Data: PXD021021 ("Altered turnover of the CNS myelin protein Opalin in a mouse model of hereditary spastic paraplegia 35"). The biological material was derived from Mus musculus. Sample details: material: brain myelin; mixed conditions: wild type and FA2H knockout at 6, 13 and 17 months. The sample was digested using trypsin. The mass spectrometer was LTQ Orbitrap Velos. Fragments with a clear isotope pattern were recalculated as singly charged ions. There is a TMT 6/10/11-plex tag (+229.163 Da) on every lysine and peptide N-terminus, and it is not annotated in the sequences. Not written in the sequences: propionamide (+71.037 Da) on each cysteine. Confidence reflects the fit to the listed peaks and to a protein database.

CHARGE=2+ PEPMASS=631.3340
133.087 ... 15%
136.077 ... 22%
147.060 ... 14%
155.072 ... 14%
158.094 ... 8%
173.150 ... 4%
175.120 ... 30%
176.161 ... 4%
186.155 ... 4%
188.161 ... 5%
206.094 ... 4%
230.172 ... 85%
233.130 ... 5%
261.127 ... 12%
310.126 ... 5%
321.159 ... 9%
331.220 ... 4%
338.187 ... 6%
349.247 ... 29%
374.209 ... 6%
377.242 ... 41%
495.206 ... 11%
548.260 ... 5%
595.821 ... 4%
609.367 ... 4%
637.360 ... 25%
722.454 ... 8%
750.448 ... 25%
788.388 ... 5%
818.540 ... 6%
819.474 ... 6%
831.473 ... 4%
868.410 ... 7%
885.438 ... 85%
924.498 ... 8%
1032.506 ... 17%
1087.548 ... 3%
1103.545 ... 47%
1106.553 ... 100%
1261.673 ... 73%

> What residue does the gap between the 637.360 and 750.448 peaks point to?
The residue mass of leucine or isoleucine (L/I) is 113.084, which matches the gap of 113.088.

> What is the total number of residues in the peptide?
It contains 7 residues.

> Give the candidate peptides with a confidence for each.
FPYLCYR
Estimated confidence: almost certain
Not ruled out: none

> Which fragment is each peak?
Y immonium: 136.077
y1-NH3: 158.094
y1: 175.120
cleaved tag: 230.172
internal PY-CO: 233.130
internal PY: 261.127
y2-NH3: 321.159
y2: 338.187
a1: 349.247
internal PYL: 374.209
b1: 377.242
y3-NH3: 495.206
internal PYLC: 548.260
a3: 609.367
b3: 637.360
a4: 722.454
b4: 750.448
y5: 788.388
y6-NH3: 868.410
y6: 885.438
b5: 924.498
b6: 1087.548
parent: 1261.673

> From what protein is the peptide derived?
Sodium- and chloride-dependent glycine transporter 1 (Slc6a9, P28571), residues 112 to 118.

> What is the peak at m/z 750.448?
m/z 750.448 is due to b4, that is, the first 4 residues (FPYL), charge 1+.